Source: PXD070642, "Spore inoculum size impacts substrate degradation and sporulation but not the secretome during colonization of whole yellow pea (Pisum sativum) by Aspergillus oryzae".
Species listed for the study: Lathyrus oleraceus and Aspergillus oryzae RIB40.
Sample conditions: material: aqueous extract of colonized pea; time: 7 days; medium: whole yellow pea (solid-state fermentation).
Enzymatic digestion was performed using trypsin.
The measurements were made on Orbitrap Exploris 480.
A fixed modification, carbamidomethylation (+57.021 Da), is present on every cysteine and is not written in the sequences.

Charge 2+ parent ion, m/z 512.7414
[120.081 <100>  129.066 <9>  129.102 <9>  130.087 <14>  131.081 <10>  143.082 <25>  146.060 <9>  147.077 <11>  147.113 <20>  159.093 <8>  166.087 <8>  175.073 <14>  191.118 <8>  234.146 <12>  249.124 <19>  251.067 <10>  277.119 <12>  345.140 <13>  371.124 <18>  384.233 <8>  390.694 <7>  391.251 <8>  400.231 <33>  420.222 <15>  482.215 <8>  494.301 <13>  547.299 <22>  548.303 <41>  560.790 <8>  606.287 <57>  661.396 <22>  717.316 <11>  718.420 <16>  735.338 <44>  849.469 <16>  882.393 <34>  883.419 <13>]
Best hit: AAFEGEWSK, firm
PTMs: none; Molecular formula: C47H65N11O15; Mass error: +2.0 ppm; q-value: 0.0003; Protein match: Aldehyde dehydrogenase (AO090023000467, Q2UHF6)
Labelled peaks:
| m/z | ion |
|---|---|
| 147.113 | y1 +K |
| 234.146 | y2 +S |
| 420.222 | y3 +W |
| 606.287 | y5 +GE |
| 735.338 | y6 +E |
| 882.393 | y7 +F |
| 143.082 | b2 +AA |
| 129.102 | y1-H2O |
| 130.087 | y1-NH3 |
| 717.316 | y6-H2O |
| 249.124 | int(FE-CO) |
| 277.119 | int(FE) |
| 120.081 | imm(F) |
| 159.093 | imm(W) |